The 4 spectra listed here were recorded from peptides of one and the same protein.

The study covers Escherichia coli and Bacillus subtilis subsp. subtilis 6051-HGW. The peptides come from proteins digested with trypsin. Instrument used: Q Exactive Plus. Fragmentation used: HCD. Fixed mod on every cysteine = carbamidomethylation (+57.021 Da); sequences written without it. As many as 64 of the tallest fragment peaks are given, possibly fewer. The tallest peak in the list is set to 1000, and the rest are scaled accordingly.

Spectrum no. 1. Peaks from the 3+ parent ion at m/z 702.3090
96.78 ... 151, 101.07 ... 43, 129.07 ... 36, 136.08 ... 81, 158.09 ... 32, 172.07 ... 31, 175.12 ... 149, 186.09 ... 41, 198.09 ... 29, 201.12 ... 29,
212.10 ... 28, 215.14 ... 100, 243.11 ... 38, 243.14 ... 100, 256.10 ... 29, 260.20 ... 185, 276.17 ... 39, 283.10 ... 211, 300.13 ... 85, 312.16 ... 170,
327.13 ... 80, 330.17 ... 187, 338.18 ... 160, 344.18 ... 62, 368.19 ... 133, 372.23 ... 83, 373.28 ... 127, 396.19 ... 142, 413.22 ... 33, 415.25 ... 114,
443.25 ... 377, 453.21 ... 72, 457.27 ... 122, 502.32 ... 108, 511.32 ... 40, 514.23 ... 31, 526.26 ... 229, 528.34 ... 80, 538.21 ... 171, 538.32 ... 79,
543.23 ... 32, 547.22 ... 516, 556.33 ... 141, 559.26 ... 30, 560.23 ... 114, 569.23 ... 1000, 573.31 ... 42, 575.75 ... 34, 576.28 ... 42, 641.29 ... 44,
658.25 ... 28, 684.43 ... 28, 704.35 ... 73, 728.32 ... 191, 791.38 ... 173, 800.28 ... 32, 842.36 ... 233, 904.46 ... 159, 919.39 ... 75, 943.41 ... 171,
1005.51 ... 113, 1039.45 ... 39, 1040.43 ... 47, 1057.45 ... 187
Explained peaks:
- 101.07: a_1
- 136.08: imm. Y
- 158.09: a_2
- 175.12: y_1
- 186.09: b_2
- 276.17: y_2
- 283.10: b_3-NH3
- 300.13: b_3
- 396.19: b_4-NH3
- 413.22: b_4
- 526.26: y_4
- 559.26: b_5-NH3
- 576.28: b_5
- 641.29: y_5
- 728.32: y_6
- 842.36: y_7
- 943.41: y_8
- 1039.45: y_9-H2O
- 1040.43: y_9-NH3
- 1057.45: y_9
Interpretation: QGNLYAGDTQNTNSDSYTR (0.99)

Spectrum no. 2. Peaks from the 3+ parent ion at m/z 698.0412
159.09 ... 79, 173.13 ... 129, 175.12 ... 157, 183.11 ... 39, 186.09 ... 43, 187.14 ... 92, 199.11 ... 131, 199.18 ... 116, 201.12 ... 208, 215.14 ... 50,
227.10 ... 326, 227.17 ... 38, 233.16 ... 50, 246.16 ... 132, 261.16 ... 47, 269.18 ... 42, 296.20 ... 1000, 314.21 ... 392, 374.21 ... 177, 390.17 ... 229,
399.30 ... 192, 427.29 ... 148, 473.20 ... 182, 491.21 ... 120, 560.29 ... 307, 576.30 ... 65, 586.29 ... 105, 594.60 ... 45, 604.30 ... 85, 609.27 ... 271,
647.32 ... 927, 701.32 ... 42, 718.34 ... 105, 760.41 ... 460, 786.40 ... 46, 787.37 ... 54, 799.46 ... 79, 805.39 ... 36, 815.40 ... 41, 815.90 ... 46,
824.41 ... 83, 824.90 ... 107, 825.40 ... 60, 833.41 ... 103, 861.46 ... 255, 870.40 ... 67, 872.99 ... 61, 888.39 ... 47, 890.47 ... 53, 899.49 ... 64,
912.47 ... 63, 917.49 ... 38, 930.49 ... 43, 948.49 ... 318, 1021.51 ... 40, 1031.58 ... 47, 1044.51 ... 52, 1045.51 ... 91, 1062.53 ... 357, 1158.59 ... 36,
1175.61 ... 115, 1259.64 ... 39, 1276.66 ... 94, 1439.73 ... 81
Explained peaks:
- 159.09: imm. W
- 173.13: a_2
- 175.12: y_1
- 183.11: b_2-H2O
- 187.14: int TL-CO
- 199.11: int PE-CO
- 199.18: int II-CO
- 201.12: b_2
- 215.14: int TL
- 227.10: int PE
- 227.17: int II
- 246.16: y_2
- 296.20: b_3-H2O
- 314.21: b_3
- 374.21: y_3
- 390.17: int PEY
- 399.30: a_4
- 427.29: b_4
- 491.21: int PEYT
- 560.29: y_4
- 604.30: int PEYTL
- 647.32: y_5
- 718.34: int PEYTLN
- 760.41: y_6
- 824.41: y_14-H2O²⁺
- 824.90: y_14-NH3²⁺
- 833.41: y_14²⁺
- 861.46: y_7
- 899.49: b_8-H2O
- 917.49: b_8
- 948.49: y_8
- 1044.51: y_9-H2O
- 1045.51: y_9-NH3
- 1062.53: y_9
- 1158.59: y_10-NH3
- 1175.61: y_10
- 1259.64: y_11-NH3
- 1276.66: y_11
- 1439.73: y_12
Interpretation: LSIIPEYTLNSTLSWQAR (0.99)

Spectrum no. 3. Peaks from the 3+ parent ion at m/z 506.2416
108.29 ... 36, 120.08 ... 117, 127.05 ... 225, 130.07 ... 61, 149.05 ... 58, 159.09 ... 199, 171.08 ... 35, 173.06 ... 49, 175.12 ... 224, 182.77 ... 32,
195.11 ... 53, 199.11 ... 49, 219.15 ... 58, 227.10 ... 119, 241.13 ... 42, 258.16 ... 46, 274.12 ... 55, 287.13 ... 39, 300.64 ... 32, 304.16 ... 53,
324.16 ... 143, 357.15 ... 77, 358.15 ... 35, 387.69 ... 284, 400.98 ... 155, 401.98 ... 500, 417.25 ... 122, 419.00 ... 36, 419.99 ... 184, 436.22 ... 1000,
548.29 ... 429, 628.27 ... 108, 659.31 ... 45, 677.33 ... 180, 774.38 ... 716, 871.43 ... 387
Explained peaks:
- 159.09: imm. W
- 173.06: b_2
- 175.12: y_1
- 195.11: int PP
- 199.11: int PE-CO
- 227.10: int PE
- 274.12: int SW
- 287.13: y_2-NH3
- 304.16: y_2
- 324.16: int PPE
- 387.69: y_6²⁺
- 417.25: y_3
- 436.22: y_7²⁺
- 548.29: y_4
- 628.27: b_6-H2O
- 659.31: y_5-H2O
- 677.33: y_5
- 774.38: y_6
- 871.43: y_7
Interpretation: GDTSWVPPEMIER (0.99)

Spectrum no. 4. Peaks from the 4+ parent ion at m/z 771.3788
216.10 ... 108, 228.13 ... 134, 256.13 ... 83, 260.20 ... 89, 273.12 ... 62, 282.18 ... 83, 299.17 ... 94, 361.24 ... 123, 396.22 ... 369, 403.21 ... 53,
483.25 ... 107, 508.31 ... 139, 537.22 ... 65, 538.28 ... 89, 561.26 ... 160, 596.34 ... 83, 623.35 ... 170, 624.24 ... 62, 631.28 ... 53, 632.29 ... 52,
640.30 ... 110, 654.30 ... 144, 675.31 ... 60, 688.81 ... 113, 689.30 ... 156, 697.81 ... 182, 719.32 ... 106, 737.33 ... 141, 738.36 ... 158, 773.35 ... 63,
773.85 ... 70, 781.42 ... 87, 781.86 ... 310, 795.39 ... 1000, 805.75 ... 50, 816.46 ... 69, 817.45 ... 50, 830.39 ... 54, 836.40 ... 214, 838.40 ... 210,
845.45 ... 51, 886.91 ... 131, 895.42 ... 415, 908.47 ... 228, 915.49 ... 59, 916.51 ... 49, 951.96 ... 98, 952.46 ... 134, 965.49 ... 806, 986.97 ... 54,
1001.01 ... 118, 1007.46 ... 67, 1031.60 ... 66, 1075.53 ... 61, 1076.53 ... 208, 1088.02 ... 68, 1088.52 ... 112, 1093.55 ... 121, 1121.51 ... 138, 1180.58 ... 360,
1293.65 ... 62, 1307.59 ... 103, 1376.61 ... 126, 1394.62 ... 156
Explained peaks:
- 216.10: int SQ
- 228.13: int LN
- 256.13: int SPA
- 260.20: y_2
- 273.12: int SQG
- 282.18: int PAL
- 299.17: int ALN
- 361.24: y_3
- 396.22: int PALN
- 483.25: y_9²⁺
- 508.31: y_4
- 537.22: b_4
- 538.28: y_10-H2O²⁺
- 561.26: b_10²⁺
- 596.34: int PALNIS
- 624.24: b_5
- 654.30: b_11²⁺
- 688.81: b_12-H2O²⁺
- 689.30: b_12-NH3²⁺
- 697.81: b_12²⁺
- 719.32: b_6-H2O
- 737.33: b_6
- 738.36: y_6
- 773.35: b_14-NH3²⁺
- 773.85: b_14-NH3²⁺ M+1
- 781.86: b_14²⁺
- 795.39: y_7
- 836.40: b_7
- 838.40: b_15²⁺
- 886.91: b_16-NH3²⁺
- 895.42: b_16²⁺
- 908.47: y_8
- 951.96: b_17²⁺
- 952.46: b_17²⁺ M+1
- 965.49: y_9
- 986.97: b_18-NH3²⁺
- 1007.46: b_9
- 1075.53: y_10-H2O
- 1076.53: y_10-NH3
- 1088.02: b_20²⁺
- 1088.52: b_20²⁺ M+1
- 1093.55: y_10
- 1121.51: b_10
- 1180.58: y_11
- 1307.59: b_11
- 1376.61: b_12-H2O
- 1394.62: b_12
Interpretation: FDHHSIVGNNWSPALNISQGLGDDFTLK (0.99)

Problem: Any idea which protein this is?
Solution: Ferrienterobactin receptor (fepA, P05825, Escherichia coli).

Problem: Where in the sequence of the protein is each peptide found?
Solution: GDTSWVPPEMIER (131-143), QGNLYAGDTQNTNSDSYTR (278-296), FDHHSIVGNNWSPALNISQGLGDDFTLK (454-481), LSIIPEYTLNSTLSWQAR (621-638).

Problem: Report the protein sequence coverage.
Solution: 78/746 residues (10%).